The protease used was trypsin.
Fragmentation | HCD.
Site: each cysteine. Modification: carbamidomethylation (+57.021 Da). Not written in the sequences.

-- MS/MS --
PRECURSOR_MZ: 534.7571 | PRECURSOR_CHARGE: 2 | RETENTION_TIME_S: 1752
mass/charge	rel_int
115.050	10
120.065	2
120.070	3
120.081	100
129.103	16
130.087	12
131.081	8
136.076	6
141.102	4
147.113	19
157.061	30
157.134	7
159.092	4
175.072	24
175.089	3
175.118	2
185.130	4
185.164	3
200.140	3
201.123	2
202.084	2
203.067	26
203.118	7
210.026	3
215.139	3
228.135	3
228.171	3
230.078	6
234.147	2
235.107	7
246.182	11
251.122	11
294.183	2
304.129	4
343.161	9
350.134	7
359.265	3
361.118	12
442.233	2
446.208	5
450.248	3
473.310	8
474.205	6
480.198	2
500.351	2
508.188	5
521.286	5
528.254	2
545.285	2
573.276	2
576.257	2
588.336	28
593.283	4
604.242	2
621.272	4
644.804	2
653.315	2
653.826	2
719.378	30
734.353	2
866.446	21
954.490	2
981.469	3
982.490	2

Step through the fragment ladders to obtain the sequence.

With a charge of 2+, the precursor at m/z 534.7571 amounts to 1067.500 Da as a neutral molecule.

y fragments, read from the C-terminus, starting with one water and one proton (19.018):
y1 147.113: +128.095 = K
y2 246.182: +99.069 = V
y3 359.265: +113.083 = L/I
y4 473.310: +114.045 = N
y5 588.336: +115.026 = D
y6 719.378: +131.042 = M
y7 866.446: +147.068 = F
y8 981.469: +115.023 = D
How far from the last y ion to MH+? 87.04 = S

b-ion ladder, read starting at the N-terminus, from a single proton (1.007):
b2 203.067: +202.060 = a gap that may be A + M, or D + S (this step gives no order)
b3 350.134: +147.067 = F

The spectrum matches SDFMDNIVK, whose calculated mass is 1067.496 Da. Caveat: nothing in these steps tells L from I.

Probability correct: 0.99
Peak labels: 147.113 -> y1, 246.182 -> y2, 359.265 -> y3, 473.310 -> y4, 588.336 -> y5, 719.378 -> y6, 866.446 -> y7, 981.469 -> y8, 203.067 -> b2, 350.134 -> b3, 129.103 -> y1-H2O, 130.087 -> y1-NH3, 228.171 -> y2-H2O, 175.072 -> a2, 200.140 -> internal NI-CO, 202.084 -> internal DN-CO, 228.135 -> internal NI, 230.078 -> internal DN, 343.161 -> internal DNI, 361.118 -> internal MDN, 442.233 -> internal DNIV, 474.205 -> internal MDNI, 508.188 -> internal FMDN, 120.081 -> Imm-F